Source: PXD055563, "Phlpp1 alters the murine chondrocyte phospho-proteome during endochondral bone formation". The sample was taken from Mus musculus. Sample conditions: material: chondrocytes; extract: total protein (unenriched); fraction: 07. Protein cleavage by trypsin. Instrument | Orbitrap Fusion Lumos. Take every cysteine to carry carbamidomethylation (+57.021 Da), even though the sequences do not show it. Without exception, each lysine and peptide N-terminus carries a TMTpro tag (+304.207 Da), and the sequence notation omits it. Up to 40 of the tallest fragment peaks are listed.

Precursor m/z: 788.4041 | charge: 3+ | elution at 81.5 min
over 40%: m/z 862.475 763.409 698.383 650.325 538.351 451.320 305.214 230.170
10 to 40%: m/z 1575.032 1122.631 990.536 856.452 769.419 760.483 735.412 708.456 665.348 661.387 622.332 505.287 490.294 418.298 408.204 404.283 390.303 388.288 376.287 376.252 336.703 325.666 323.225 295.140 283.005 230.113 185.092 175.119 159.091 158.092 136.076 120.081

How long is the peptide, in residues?
Number of residues: 15.

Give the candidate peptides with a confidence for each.
1) ANCLVQTTEWSACSK, 99%

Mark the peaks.
451.32 y1 | 538.35 y2 | 698.38 y3 | 769.42 y4 | 856.45 y5 | 376.25 b1 | 490.29 b2 | 650.33 b3 | 763.41 b4 | 862.48 b5 | 990.54 b6 | 622.33 a3 | 735.41 a4 | 230.11 internal QT | 159.09 imm W | 305.21 intact tag

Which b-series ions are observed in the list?
b1, b2, b3, b4, b5 and b6.

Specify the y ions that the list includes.
y1, y2, y3, y4 and y5.

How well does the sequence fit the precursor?
Calculation gives m/z 788.4042, hence an error of -0.1 ppm.